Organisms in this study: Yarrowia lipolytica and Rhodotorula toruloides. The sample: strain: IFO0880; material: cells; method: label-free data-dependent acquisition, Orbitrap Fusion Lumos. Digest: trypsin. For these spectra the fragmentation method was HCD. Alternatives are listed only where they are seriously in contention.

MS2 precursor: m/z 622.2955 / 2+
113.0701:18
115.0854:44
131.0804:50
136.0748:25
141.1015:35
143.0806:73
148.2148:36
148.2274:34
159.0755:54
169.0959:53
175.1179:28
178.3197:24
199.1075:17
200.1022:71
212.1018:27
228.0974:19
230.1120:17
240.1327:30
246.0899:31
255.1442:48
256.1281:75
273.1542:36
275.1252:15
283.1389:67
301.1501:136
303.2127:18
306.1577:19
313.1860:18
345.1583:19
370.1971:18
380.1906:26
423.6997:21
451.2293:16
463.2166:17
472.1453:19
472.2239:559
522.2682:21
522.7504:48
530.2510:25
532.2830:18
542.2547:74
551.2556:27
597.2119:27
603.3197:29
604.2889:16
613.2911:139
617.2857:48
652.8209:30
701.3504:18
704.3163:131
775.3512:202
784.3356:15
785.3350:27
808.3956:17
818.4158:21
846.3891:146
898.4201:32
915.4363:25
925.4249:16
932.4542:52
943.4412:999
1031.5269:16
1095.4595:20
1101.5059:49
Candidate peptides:
  AAGTPAASSSHMR, 0.99
Modified residues: none | Precursor mass error: -0.9 ppm | Intensity explained: 83% | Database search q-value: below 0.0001
Assigned peaks:
113.0701:18 = unassigned
115.0854:44 = a2
131.0804:50 = internal GT-CO
136.0748:25 = unassigned
141.1015:35 = internal PA-CO
143.0806:73 = b2
148.2148:36 = unassigned
148.2274:34 = unassigned
159.0755:54 = internal GT
169.0959:53 = internal PA
175.1179:28 = y1
178.3197:24 = unassigned
199.1075:17 = internal TP
200.1022:71 = b3
212.1018:27 = internal AGT-H2O
228.0974:19 = unassigned
230.1120:17 = internal AGT
240.1327:30 = internal PAA
246.0899:31 = unassigned
255.1442:48 = unassigned
256.1281:75 = internal GTP
273.1542:36 = a4
275.1252:15 = unassigned
283.1389:67 = b4-H2O
301.1501:136 = b4
303.2127:18 = unassigned
306.1577:19 = y2
313.1860:18 = unassigned
345.1583:19 = unassigned
370.1971:18 = unassigned
380.1906:26 = b5-H2O
423.6997:21 = y8^2
451.2293:16 = b6-H2O
463.2166:17 = y9-H2O^2
472.1453:19 = unassigned
472.2239:559 = y9^2
522.2682:21 = b7-H2O
522.7504:48 = y10^2
530.2510:25 = y4
532.2830:18 = unassigned
542.2547:74 = y11-H2O^2
551.2556:27 = y11^2
597.2119:27 = unassigned
603.3197:29 = unassigned
604.2889:16 = unassigned
613.2911:139 = precursor-H2O^2
617.2857:48 = y5
652.8209:30 = unassigned
701.3504:18 = unassigned
704.3163:131 = y6
775.3512:202 = y7
784.3356:15 = unassigned
785.3350:27 = unassigned
808.3956:17 = unassigned
818.4158:21 = unassigned
846.3891:146 = y8
898.4201:32 = unassigned
915.4363:25 = unassigned
925.4249:16 = y9-H2O
932.4542:52 = unassigned
943.4412:999 = y9
1031.5269:16 = unassigned
1095.4595:20 = unassigned
1101.5059:49 = y11